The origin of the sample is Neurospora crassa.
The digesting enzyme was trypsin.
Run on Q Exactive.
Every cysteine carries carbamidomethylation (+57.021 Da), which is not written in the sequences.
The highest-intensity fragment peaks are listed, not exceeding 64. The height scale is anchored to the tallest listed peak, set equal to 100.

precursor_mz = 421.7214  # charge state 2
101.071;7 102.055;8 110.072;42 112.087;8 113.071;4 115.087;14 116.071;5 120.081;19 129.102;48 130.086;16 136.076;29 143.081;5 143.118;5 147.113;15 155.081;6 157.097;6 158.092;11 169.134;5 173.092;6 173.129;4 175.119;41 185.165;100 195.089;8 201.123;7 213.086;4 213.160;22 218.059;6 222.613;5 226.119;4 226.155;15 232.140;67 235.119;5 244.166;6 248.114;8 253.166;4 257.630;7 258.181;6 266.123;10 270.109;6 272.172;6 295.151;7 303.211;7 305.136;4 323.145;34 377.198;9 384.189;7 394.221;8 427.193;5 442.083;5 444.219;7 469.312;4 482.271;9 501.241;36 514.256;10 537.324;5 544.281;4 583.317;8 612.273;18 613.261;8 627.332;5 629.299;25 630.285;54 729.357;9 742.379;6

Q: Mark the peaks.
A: 175.119 -> y1, 232.140 -> y2, 444.219 -> y4, 222.613 -> y4 2+, 501.241 -> y5, 630.285 -> y6, 729.357 -> y7, 213.160 -> b2, 158.092 -> y1-NH3, 427.193 -> y4-NH3, 612.273 -> y6-H2O, 613.261 -> y6-NH3, 185.165 -> a2, 155.081 -> internal-GP, 213.086 -> internal-PD, 270.109 -> internal-GPD, 102.055 -> Imm-E, 112.087 -> Imm-R-NH3

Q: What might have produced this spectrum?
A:
#1 LVEGPDGR - confident